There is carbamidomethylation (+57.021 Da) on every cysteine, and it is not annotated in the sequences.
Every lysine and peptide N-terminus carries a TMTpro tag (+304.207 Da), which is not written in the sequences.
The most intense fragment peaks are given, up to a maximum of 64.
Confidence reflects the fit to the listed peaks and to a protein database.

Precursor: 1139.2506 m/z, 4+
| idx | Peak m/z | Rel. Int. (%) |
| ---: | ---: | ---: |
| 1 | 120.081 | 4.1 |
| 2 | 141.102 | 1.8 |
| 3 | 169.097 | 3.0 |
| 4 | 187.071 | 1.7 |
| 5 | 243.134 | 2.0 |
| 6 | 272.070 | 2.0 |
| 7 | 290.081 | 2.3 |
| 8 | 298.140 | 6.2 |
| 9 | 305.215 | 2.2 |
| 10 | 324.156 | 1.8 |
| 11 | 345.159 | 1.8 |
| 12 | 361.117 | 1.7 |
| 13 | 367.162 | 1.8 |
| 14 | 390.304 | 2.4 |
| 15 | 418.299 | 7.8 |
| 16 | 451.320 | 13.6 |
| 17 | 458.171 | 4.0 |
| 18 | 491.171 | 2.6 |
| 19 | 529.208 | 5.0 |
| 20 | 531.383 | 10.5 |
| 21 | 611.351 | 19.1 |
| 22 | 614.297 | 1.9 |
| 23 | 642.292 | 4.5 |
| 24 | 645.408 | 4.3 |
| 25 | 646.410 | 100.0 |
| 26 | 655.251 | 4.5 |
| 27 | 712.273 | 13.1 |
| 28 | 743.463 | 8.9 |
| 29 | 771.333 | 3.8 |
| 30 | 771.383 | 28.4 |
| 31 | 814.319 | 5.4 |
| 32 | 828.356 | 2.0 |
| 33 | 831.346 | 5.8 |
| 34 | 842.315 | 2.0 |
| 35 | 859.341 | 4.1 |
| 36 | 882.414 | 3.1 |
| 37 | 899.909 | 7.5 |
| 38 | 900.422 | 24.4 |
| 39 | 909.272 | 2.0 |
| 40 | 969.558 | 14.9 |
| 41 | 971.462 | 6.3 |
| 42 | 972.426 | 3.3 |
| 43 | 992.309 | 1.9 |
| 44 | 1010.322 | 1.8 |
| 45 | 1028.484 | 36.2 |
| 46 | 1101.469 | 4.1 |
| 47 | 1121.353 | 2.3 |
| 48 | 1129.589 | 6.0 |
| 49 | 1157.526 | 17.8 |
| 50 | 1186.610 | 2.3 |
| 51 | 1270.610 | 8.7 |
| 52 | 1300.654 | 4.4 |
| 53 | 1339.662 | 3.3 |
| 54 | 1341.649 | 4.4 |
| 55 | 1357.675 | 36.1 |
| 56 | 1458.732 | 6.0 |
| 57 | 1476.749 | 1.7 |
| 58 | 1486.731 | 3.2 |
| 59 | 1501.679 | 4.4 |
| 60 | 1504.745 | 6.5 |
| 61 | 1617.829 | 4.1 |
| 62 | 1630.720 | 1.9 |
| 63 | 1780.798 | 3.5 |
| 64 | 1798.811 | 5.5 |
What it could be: {"LLDPPECGNGFIETGEECDCGTPAECALEGAECCK": "99%"}
Modifications: only the fixed ones
Calculated mass: 4552.9757 Da
Error: -0.5 ppm
Cleavages seen: 23 of 34
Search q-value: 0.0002
Stretches of unproven order: P5-E6, E13-T22, P23-A24
Identified fragments: 120.081 [imm(F)] | 141.102 [int. PA-28] | 169.097 [int. PA] | 187.071 [int. GE] | 243.134 [int. IE] | 272.070 [int. EC-18] | 290.081 [int. EC] | 298.140 [int. PAE] | 305.215 [whole tag] | 324.156 [int. PPE] | 345.159 [int. CAL] | 361.117 [int. AEC] | 390.304 [a1] | 418.299 [b1] | 451.320 [y1] | 458.171 [int. PAEC] | 529.208 [int. PAECA] | 531.383 [b2] | 611.351 [y2] | 642.292 [int. PAECAL] | 646.410 [b3] | 655.251 [int. PPECGN] | 743.463 [b4] | 771.383 [y3] | 882.414 [y4-18] | 899.909 [y13^2] | 900.422 [y4] | 969.558 [b6] | 971.462 [y5] | 1028.484 [y6] | 1129.589 [b7] | 1157.526 [y7] | 1186.610 [b8] | 1270.610 [y8] | 1300.654 [b9] | 1339.662 [b10-18] | 1341.649 [y9] | 1357.675 [b10] | 1476.749 [a11] | 1486.731 [b11-18] | 1501.679 [y10] | 1504.745 [b11] | 1617.829 [b12] | 1630.720 [y11] | 1780.798 [y13-18] | 1798.811 [y13]

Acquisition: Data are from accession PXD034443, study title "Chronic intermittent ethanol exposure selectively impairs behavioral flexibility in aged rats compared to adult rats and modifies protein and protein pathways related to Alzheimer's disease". The sample comes from Rattus norvegicus. The sample: material: hippocampus; time: young adult (8 weeks old at start); tmt mix: ethanol gavage and water gavage rats; fraction: 12. Proteins were proteolysed with trypsin. Source instrument: Q Exactive HF.